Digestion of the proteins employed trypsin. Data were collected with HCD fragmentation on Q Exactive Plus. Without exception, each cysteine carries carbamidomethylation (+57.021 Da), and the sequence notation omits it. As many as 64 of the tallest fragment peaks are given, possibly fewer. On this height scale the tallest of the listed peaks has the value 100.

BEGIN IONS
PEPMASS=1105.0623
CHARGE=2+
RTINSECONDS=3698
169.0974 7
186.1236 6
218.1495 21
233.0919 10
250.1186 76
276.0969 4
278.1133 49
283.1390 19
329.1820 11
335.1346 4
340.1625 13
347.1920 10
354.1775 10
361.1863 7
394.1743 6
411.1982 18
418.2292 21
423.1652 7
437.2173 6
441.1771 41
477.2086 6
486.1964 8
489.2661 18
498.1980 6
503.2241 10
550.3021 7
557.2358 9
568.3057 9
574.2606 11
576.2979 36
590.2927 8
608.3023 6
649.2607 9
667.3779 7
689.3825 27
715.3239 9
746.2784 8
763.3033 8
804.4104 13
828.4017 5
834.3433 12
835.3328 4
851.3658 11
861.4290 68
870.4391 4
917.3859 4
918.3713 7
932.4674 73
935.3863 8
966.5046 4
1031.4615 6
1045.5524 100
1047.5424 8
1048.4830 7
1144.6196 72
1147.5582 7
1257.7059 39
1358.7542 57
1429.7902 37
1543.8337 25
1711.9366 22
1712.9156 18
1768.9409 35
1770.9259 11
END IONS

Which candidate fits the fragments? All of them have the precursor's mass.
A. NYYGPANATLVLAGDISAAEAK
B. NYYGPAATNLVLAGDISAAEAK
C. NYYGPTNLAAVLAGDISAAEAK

It's A: NYYGPANATLVLAGDISAAEAK. The number of matched b and y ions is 21 for A, 19 for B and 17 for C.

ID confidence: secure
Annotated peaks: 169.0974: internal PA | 218.1495: y2 | 250.1186: a2 | 278.1133: b2 | 283.1390: internal PAN | 329.1820: y3-H2O | 340.1625: internal GPAN | 347.1920: y3 | 354.1775: internal PANA | 418.2292: y4 | 423.1652: b3-H2O | 441.1771: b3 | 489.2661: y5 | 498.1980: b4 | 568.3057: internal PANATL | 576.2979: y6 | 649.2607: b6-NH3 | 689.3825: y7 | 763.3033: b7-NH3 | 804.4104: y8 | 834.3433: b8-NH3 | 851.3658: b8 | 861.4290: y9 | 932.4674: y10 | 935.3863: b9-NH3 | 966.5046: y20^2+ | 1045.5524: y11 | 1144.6196: y12 | 1257.7059: y13 | 1358.7542: y14 | 1429.7902: y15 | 1543.8337: y16 | 1768.9409: y19